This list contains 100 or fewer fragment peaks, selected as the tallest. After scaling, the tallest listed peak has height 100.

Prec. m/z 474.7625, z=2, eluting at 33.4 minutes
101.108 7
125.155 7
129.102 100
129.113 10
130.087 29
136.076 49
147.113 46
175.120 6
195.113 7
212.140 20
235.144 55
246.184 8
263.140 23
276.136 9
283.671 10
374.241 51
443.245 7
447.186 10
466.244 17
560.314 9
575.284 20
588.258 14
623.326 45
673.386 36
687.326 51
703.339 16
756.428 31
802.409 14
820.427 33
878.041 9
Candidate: KM[Oxidation]LADAGVK
Conf.: 0.99
Competing matches: nothing close
Explained intensity: 59%; Bond coverage: 6 of 8; Measured neutral mass: 947.510 Da
Ion assignments: y1 (147.113) | y2 (246.184) | y4 (374.241) | y6 (560.314) | y7 (673.386) | y8 (820.427) | b2 (276.136) | b5 (575.284) | b7 (703.339) | b8 (802.409) | y1-H2O (129.102) | y1-NH3 (130.087) | y8-CH4SO (756.428) | b2-CH4SO (212.140) | a1 (101.108) | prec-NH3^2 (466.244)

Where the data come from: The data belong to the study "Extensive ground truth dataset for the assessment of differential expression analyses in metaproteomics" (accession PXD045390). Proteins were digested with trypsin. Run on Orbitrap Exploris 480, fragmented with HCD.